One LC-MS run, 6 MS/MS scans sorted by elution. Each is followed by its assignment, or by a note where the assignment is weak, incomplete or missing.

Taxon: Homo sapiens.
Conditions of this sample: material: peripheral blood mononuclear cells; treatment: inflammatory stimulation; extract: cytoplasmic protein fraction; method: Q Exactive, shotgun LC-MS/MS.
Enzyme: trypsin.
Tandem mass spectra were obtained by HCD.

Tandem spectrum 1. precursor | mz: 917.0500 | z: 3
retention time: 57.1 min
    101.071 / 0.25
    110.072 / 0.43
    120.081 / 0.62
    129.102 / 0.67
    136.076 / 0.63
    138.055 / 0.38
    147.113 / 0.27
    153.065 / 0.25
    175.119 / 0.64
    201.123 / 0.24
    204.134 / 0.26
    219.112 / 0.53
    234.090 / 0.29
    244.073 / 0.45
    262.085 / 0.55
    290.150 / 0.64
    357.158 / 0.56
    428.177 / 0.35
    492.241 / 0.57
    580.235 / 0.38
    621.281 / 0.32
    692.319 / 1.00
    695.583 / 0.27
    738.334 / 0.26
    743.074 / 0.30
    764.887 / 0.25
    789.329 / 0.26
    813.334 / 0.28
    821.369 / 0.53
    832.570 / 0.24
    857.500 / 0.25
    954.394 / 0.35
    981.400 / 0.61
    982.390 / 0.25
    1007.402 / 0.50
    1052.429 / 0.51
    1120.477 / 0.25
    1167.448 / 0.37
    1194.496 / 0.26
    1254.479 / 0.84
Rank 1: C[+57.0215]TLPEHESPSQDISDAC[+57.0215]EAESTER at M+1
Confidence: probable
Other contenders: none in contention
Modifications: carbamidomethylation on C1 and carbamidomethylation on C17 | Calculated mass: 2747.1287 Da | Bonds covered: 12 of 23 | Protein's organism: Homo sapiens | Measured neutral mass: 2748.128 Da (M+1 peak) | Stretches of unproven order: C1-T2, L3-H6, E7-S8, P9-I13, S21-E23
Fragment ions: [(101.071, "imm Q"), (110.072, "imm H"), (175.119, "y1"), (201.123, "internal-IS"), (234.090, "a2"), (244.073, "b2-H2O"), (262.085, "b2"), (357.158, "b3-H2O"), (428.177, "internal-PSQD"), (492.241, "y4"), (580.235, "internal-PEHES"), (621.281, "y5"), (692.319, "y6"), (738.334, "b6"), (821.369, "y7"), (954.394, "b8"), (981.400, "y8"), (1052.429, "y9"), (1120.477, "b10-H2O"), (1167.448, "y10"), (1254.479, "y11")]

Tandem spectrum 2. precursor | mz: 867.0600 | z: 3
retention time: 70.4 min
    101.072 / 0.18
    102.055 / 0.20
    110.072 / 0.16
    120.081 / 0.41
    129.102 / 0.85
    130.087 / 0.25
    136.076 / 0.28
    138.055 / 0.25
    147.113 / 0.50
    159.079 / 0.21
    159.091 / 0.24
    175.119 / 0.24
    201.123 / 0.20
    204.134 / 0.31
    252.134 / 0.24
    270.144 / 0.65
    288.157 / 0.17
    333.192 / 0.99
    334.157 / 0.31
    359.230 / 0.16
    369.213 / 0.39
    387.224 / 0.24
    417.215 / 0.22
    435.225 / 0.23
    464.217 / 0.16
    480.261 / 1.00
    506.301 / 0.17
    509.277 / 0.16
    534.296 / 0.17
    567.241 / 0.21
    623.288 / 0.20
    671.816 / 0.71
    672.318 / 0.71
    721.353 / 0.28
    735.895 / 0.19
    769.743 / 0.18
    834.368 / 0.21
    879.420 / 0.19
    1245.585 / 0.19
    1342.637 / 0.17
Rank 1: SAASNTGTPDGPEAPPGPDASPDASFGK at M+1
Confidence: probable
Other contenders: none in contention
Modifications: none | Calculated mass: 2597.1518 Da | Bonds covered: 8 of 27 | Protein's organism: Homo sapiens | Measured neutral mass: 2598.158 Da (M+1 peak) | Stretches of unproven order: S1-A2, A3-A14, P16-D19, A20-S21, P22-D23, A24-F26
Fragment ions: [(102.055, "imm E"), (120.081, "imm F"), (129.102, "y1-H2O"), (130.087, "y1-NH3"), (147.113, "y1"), (159.079, "b2"), (204.134, "y2"), (252.134, "internal-PPG"), (333.192, "y3-H2O"), (464.217, "internal-PPGPD"), (509.277, "y5"), (567.241, "internal-PDGPEA"), (623.288, "y13^2+"), (671.816, "y14^2+"), (672.318, "y14^2+ M+1"), (721.353, "y7"), (879.420, "y9"), (1245.585, "y13"), (1342.637, "y14")]

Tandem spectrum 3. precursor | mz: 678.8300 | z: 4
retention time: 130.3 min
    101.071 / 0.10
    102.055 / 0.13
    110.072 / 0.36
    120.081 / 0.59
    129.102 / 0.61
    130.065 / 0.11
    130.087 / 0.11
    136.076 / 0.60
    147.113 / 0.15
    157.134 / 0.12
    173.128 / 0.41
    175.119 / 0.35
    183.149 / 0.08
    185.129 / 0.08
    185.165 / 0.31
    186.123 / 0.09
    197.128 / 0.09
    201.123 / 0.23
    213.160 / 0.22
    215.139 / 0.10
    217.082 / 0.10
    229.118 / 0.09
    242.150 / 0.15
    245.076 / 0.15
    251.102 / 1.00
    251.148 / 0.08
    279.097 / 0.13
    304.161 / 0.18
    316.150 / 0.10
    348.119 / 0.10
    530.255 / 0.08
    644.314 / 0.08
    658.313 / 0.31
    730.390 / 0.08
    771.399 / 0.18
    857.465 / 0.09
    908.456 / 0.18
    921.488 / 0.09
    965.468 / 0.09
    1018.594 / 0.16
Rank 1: DYSLDEFEAN[+0.9840]KILHQHLGAPEER
Confidence: outside chance
Other contenders: DYSLDEFEANKILHQHLGAPEER at M+1, outside chance; DYSLDEFEANKILHQ[+0.9840]HLGAPEER, outside chance
Protein's organism: Homo sapiens | Measured neutral mass: 2711.291 Da
Fragment ions (best match): [(101.071, "imm Q"), (102.055, "imm E"), (110.072, "imm H"), (120.081, "imm F"), (136.076, "imm Y"), (173.128, "internal-SL-CO"), (175.119, "y1"), (201.123, "internal-SL"), (217.082, "internal-DE-CO"), (229.118, "internal-LD"), (242.150, "internal-LGA"), (245.076, "internal-DE"), (251.102, "a2"), (251.148, "internal-LH"), (279.097, "b2"), (304.161, "y2"), (316.150, "internal-SLD"), (348.119, "b3-H2O"), (530.255, "y4"), (658.313, "y6"), (771.399, "y7"), (908.456, "y8")]

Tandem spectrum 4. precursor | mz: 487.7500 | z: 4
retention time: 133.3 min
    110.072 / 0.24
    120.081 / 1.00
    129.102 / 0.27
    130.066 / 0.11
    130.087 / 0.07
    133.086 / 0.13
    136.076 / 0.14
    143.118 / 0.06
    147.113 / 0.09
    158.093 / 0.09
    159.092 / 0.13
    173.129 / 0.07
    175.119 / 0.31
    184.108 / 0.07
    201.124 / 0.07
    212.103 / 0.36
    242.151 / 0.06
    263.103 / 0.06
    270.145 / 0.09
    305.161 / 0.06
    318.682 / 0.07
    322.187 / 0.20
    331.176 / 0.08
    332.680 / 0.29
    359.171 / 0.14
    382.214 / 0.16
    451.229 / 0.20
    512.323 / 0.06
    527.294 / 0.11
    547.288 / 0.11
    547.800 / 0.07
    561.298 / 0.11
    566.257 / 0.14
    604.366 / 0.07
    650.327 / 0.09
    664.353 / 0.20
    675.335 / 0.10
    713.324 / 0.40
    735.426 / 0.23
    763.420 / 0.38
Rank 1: RVAEAHVPNFIFDEFR at M+1
Confidence: uncertain
Other contenders: RVAEAHVPN[+0.9840]FIFDEFR, outside chance
Protein's organism: Homo sapiens | Measured neutral mass: 1946.971 Da (M+1 peak)
Fragment ions (best match): [(110.072, "imm H"), (120.081, "b2-NH3^2+"), (158.093, "y1-NH3"), (175.119, "y1"), (184.108, "internal-PN-CO"), (212.103, "internal-PN"), (263.103, "internal-FD"), (305.161, "y2-NH3"), (322.187, "y2"), (332.680, "b6^2+"), (359.171, "internal-PNF"), (382.214, "b7^2+"), (451.229, "y3"), (527.294, "b5"), (561.298, "b10^2+"), (566.257, "y4"), (664.353, "b6"), (713.324, "y5"), (735.426, "a7"), (763.420, "b7")]

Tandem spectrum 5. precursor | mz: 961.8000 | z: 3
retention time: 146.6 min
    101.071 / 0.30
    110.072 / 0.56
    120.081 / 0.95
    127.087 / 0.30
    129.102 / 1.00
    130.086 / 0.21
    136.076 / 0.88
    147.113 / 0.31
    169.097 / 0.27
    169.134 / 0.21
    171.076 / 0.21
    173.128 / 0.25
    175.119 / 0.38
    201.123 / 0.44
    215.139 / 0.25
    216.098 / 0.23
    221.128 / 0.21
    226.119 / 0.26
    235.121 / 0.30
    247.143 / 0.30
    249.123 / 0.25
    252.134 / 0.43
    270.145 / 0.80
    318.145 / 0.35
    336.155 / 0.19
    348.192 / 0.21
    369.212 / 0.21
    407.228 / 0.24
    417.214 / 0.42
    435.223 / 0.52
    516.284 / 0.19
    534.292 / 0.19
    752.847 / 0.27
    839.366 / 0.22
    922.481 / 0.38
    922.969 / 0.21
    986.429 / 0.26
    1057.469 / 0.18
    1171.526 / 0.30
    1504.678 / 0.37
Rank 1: VSTFVVSTVNTQDPHVNAFFQEC[+57.0215]QK at M+1
Confidence: probable
Other contenders: none in contention
Modifications: carbamidomethylation on C23 | Calculated mass: 2881.3705 Da | Bonds covered: 8 of 24 | Protein's organism: Homo sapiens | Measured neutral mass: 2882.378 Da (M+1 peak) | Stretches of unproven order: V1-F4, V6-D13, P14-V16, F20-Q24
Fragment ions: [(101.071, "imm Q"), (110.072, "imm H"), (120.081, "imm F"), (129.102, "y1-H2O"), (130.086, "y1-NH3"), (147.113, "y1"), (169.097, "b2-H2O"), (173.128, "internal-TV-CO"), (201.123, "internal-TV"), (216.098, "internal-NT"), (221.128, "internal-TF-CO"), (247.143, "internal-FV"), (249.123, "internal-TF"), (270.145, "b3-H2O"), (318.145, "internal-STF-H2O"), (336.155, "internal-STF"), (348.192, "internal-TFV"), (407.228, "a4"), (417.214, "b4-H2O"), (435.223, "b4"), (516.284, "b5-H2O"), (534.292, "b5"), (752.847, "y12^2+"), (839.366, "y6"), (986.429, "y7"), (1057.469, "y8"), (1171.526, "y9"), (1504.678, "y12")]

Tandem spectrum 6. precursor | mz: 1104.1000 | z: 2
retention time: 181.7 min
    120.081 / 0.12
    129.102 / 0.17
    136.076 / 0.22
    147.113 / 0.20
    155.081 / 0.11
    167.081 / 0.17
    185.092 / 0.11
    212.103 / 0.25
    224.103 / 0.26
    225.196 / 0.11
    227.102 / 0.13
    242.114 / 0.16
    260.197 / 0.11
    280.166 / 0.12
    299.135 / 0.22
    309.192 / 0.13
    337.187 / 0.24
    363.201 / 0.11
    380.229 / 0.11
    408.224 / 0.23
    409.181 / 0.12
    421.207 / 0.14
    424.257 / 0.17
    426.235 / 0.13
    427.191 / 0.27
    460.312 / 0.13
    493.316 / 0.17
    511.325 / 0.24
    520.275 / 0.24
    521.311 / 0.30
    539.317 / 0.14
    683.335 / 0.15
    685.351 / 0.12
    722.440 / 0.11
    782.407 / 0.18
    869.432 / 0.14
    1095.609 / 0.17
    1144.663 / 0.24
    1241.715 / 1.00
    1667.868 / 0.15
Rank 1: ALGPSLPN[+0.9840]SQPPPEVYVSLIK
Confidence: uncertain
Other contenders: ALGPSLPNSQ[+0.9840]PPPEVYVSLIK, outside chance
Protein's organism: Homo sapiens | Measured neutral mass: 2206.185 Da
Fragment ions (best match): [(129.102, "y1-H2O"), (136.076, "imm Y"), (147.113, "y1"), (224.103, "internal-GPS-H2O"), (242.114, "internal-GPS"), (260.197, "y2"), (408.224, "b5-H2O"), (421.207, "internal-PPPE"), (426.235, "b5"), (460.312, "y4"), (511.325, "a6"), (520.275, "internal-PPPEV"), (521.311, "b6-H2O"), (539.317, "b6"), (683.335, "internal-PPPEVY"), (685.351, "internal-PPEVYV"), (722.440, "y6"), (1144.663, "y10"), (1241.715, "y11")]